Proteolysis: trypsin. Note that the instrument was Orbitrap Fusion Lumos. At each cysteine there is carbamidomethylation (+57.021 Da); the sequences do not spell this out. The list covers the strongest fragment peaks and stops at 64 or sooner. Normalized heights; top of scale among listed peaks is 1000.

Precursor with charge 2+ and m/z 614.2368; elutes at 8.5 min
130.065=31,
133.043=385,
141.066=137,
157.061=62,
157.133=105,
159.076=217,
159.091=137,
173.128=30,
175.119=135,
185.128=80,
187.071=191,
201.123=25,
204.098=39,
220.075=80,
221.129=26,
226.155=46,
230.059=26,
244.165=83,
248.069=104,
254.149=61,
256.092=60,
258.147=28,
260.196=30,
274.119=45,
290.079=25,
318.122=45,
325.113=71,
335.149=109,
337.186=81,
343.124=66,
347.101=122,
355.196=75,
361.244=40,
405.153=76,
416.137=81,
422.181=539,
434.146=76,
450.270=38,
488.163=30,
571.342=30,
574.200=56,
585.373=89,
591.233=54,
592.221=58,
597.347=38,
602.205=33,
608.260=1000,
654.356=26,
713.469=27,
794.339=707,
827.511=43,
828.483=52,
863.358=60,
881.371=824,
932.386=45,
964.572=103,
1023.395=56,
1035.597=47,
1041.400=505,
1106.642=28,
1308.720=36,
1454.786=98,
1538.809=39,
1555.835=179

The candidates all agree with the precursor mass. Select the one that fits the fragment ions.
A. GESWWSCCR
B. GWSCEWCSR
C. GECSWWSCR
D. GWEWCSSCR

Option C, GECSWWSCR. Matched b and y ions: 4 for A, 3 for B, 9 for C and 3 for D.

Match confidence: very high
Annotation: 175.12 (y1 +R), 335.15 (y2 +C), 422.18 (y3 +S), 608.26 (y4 +W), 794.34 (y5 +W), 881.37 (y6 +S), 1041.40 (y7 +C), 187.07 (b2 +GE), 347.10 (b3 +C), 318.12 (y2-NH3), 405.15 (y3-NH3), 591.23 (y4-NH3), 863.36 (y6-H2O), 1023.40 (y7-H2O), 602.21 (b5-H2O), 159.08 (a2), 220.08 (int. CS-CO), 230.06 (int. CS-H2O), 248.07 (int. CS), 274.12 (int. SW), 290.08 (int. EC), 416.14 (int. CSW-H2O), 434.15 (int. CSW), 133.04 (C(cam) immonium), 159.09 (W immonium)